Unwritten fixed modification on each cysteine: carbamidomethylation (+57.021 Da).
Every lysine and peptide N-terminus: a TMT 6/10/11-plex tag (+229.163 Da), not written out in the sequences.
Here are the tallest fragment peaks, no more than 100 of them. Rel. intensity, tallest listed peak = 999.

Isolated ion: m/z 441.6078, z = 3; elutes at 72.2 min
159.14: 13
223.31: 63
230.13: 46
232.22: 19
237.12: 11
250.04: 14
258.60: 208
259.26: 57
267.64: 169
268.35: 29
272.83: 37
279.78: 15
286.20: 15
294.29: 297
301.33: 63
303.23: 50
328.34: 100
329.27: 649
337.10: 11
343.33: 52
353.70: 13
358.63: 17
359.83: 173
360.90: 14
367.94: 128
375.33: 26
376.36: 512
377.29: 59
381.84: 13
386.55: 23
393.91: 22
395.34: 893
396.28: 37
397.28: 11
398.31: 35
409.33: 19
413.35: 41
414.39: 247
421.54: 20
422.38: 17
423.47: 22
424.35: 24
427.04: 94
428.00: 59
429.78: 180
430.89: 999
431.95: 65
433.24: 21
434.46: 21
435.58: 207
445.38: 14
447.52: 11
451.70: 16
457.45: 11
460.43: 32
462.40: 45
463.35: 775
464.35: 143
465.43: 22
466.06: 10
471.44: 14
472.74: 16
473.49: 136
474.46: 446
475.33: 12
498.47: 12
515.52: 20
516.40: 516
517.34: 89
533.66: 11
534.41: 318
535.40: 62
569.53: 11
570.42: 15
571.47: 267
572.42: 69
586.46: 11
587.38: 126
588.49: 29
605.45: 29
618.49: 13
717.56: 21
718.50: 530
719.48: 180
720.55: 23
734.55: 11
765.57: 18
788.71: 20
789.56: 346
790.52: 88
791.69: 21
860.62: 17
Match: VIEFAASK
Assignment confidence: 99%
Modified residues: only the fixed ones; Elemental formula: C56[13C]8H105N11[15N]2O16; Error: +0.3 ppm; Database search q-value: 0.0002
Assignments:
267.64 y3^2
294.29 y4-H2O^2
301.33 a1
303.23 y4^2
329.27 b1
359.83 b4^2
367.94 y5-H2O^2
376.36 y1
377.29 y1 isotope
395.34 b5^2
414.39 a2
424.35 b2-H2O
430.89 b6^2
435.58 parent-H2O^3
463.35 y2
464.35 y2 isotope
474.46 b7^2
516.40 y3-H2O
534.41 y3
535.40 y3 isotope
571.47 b3
572.42 b3 isotope
587.38 y4-H2O
588.49 y4-H2O isotope
605.45 y4
718.50 b4
719.48 b4 isotope
789.56 b5
790.52 b5 isotope

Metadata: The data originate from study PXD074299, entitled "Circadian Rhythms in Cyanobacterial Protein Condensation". organism=Synechococcus elongatus PCC 7942 = FACHB-805. Experimental condition: strain: PCC 7942; time: dusk; extract: insoluble pellet fraction. The digesting enzyme was trypsin. The fragmentation method was CID, and the measurements were made on Orbitrap Fusion Lumos. MS2 resolution: low (0.5 m/z tolerance).